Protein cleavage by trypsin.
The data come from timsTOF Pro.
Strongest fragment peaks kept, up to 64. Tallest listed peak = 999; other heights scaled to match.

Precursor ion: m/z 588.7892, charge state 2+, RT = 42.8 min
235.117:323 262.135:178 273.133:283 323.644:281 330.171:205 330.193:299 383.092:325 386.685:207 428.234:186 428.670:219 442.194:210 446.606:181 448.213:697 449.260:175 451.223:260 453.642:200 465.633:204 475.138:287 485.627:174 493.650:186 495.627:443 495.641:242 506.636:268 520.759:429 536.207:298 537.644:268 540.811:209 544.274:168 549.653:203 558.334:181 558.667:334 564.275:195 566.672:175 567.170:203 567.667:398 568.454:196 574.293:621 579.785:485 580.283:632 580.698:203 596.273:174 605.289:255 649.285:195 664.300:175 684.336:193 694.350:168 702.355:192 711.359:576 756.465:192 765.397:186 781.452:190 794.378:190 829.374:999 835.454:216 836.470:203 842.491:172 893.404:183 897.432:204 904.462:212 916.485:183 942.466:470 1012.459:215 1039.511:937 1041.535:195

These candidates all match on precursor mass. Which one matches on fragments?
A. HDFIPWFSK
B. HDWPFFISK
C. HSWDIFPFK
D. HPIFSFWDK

The answer is D, HPIFSFWDK.

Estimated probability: 0.99
What each peak is: 235.117 b2, 262.135 y2, 330.193 b3-18, 448.213 y3, 536.207 int. SFWD, 564.275 b5-18, 579.785 precursor-18^2+, 580.283 precursor-17^2+, 664.300 y5-18, 711.359 b6-18, 829.374 y6, 897.432 b7-18, 942.466 y7, 1012.459 b8-18, 1039.511 y8